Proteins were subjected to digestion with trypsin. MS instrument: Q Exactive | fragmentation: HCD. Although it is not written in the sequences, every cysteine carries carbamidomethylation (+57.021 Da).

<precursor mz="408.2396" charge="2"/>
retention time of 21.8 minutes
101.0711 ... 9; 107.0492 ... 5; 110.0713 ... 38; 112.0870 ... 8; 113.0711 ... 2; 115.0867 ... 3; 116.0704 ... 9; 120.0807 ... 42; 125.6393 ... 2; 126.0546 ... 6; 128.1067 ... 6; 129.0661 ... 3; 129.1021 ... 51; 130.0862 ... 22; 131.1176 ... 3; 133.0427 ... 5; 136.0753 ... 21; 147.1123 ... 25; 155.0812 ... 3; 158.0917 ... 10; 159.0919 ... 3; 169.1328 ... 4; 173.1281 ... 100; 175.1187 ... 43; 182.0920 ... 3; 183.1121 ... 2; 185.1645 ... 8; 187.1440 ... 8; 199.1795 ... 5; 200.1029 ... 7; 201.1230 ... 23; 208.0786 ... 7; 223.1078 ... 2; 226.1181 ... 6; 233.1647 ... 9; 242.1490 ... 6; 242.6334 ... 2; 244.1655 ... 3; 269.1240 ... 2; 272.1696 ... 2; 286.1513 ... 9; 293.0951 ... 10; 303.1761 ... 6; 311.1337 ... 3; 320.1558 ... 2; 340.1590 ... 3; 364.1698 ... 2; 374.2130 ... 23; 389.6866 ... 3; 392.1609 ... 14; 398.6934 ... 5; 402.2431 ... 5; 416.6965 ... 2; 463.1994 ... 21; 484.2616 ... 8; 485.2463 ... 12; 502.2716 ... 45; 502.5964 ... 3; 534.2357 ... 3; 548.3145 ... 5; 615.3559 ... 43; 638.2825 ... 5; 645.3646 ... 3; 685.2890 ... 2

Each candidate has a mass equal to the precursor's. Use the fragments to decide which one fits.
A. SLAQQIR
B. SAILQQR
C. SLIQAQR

C; SLIQAQR. Matched b and y ions: 3 for A, 2 for B and 6 for C.

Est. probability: 95%
Close rivals: SILQQAR (5%)
Ions assigned (best match): 175.1187 -> y1, 303.1761 -> y2, 374.2130 -> y3, 502.2716 -> y4, 615.3559 -> y5, 201.1230 -> b2, 158.0917 -> y1-NH3, 286.1513 -> y2-NH3, 484.2616 -> y4-H2O, 485.2463 -> y4-NH3, 183.1121 -> b2-H2O, 173.1281 -> a2, 200.1029 -> internal-QA, 242.1490 -> internal-IQ, 101.0711 -> Imm-Q, 112.0870 -> Imm-R-NH3